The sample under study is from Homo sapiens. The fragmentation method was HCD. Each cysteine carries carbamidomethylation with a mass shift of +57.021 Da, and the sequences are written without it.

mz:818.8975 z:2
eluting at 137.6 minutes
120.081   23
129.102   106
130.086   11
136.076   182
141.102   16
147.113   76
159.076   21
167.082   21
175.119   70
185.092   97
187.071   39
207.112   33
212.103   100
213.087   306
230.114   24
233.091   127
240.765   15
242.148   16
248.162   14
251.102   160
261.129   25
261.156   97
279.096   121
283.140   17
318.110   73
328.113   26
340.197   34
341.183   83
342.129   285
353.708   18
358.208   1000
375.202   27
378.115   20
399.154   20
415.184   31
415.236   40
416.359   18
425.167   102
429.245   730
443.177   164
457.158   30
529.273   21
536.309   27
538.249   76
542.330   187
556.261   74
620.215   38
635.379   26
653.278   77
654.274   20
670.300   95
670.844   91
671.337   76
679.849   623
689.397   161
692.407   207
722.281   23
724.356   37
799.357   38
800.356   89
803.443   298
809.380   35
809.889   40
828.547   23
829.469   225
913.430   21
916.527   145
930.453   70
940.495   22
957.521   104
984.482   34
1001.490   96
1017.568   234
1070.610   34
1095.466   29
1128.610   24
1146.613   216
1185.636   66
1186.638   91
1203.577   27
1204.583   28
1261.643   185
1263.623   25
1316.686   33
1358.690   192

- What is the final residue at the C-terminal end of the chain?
  Lysine, i.e. K.

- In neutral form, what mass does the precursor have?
  From (m/z − 1.00728) × 2 we get 1635.780 Da.

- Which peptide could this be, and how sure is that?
  YDPDETLNFIAPNK
Confidence: 0.99
Next best: none found

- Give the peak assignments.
  y3 358.21, y4 429.25, y12(2+) 679.85, internal DP 213.09, y7 803.44, internal PDE 342.13, y9 1017.57, y10 1146.61, y12 1358.69, y5 542.33, y11 1261.64, Imm-Y 136.08, internal PDET 443.18, y6 689.40, a2 251.10, y8 916.53, b2 279.10, y1-H2O 129.10, internal PN 212.10, y2 261.16, internal DP-CO 185.09, internal PDETLN 670.30, y12-H2O(2+) 670.84, y3-NH3 341.18, y1 147.11, y12-NH3(2+) 671.34, internal PDETL 556.26, precursor-H2O(2+) 809.89, b5 620.22, y3-H2O 340.20, internal DPDE 457.16, b9 1095.47, internal LNF 375.20, internal DPD 328.11, y10-H2O 1128.61, Imm-F 120.08, internal APN 283.14, y1-NH3 130.09

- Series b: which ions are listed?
  b2, b5 and b9.

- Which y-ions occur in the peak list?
  y1, y2, y3, y4, y5, y6, y7, y8, y9, y10, y11 and y12.

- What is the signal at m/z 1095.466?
  At m/z 1095.466: b9, corresponding to the first 9 residues (YDPDETLNF), charge 1+.

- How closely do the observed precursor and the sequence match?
  The calculated m/z is 818.8963, so the error is +1.5 ppm.